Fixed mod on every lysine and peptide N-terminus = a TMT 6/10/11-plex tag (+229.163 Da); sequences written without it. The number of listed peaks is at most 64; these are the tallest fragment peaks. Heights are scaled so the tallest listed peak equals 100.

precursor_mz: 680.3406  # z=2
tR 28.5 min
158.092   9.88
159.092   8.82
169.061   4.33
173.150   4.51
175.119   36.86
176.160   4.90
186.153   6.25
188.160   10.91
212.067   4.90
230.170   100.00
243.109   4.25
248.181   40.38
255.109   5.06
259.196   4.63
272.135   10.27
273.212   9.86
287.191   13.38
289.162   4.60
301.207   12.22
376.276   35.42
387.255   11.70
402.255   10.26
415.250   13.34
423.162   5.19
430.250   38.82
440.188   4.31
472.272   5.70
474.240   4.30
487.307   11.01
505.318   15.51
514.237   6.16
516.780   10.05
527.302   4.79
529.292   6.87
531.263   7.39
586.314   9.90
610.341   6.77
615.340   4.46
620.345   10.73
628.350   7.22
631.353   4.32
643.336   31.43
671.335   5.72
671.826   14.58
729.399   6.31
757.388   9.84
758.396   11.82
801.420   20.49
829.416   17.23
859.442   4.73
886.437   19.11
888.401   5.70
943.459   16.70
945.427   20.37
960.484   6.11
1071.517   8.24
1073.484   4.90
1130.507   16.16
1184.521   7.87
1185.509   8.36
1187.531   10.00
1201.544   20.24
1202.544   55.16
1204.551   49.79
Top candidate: GQGGGGWGGQNR, very high, 99%
Formula: C53[13C]4H87N20[15N]O18; Mass error: +1.8 ppm; Source protein: Heterogeneous nuclear ribonucleoprotein 87F (Hrb87F, P48810); Position in protein: 220-231; Protein's organism: Drosophila melanogaster; Observed mass: 1358.667 Da; Order not fixed by the main ion series: none
Peak labels: 230.170 -> tag ion | 175.119 -> y1 | 643.336 -> b6 | 801.420 -> a7 | 945.427 -> y10 | 886.437 -> b8 | 829.416 -> b7 | 943.459 -> b9 | 671.826 -> precursor-NH3^2+ | 287.191 -> b1 | 415.250 -> b2 | 387.255 -> a2 | 272.135 -> y2-NH3 | 586.314 -> b5 | 158.092 -> y1-NH3 | 159.092 -> Imm-W | 1071.517 -> b10 | 531.263 -> y5 | 529.292 -> b4 | 514.237 -> y5-NH3 | 671.335 -> precursor-H2O^2+ | 472.272 -> b3 | 888.401 -> y9 | 1073.484 -> y11 | 259.196 -> a1 | 289.162 -> y2 | 615.340 -> a6 | 474.240 -> y4 | 243.109 -> QGG internal

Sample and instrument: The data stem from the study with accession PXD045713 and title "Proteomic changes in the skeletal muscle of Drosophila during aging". This sample is of Drosophila melanogaster origin. The sample: run type: fraction series; strain: w1118; material: thorax (skeletal muscle), male; mixed conditions: age 1 week and 8 weeks; fraction: 13. Digest: trypsin. Fragmentation by HCD; spectra measured on Orbitrap Fusion.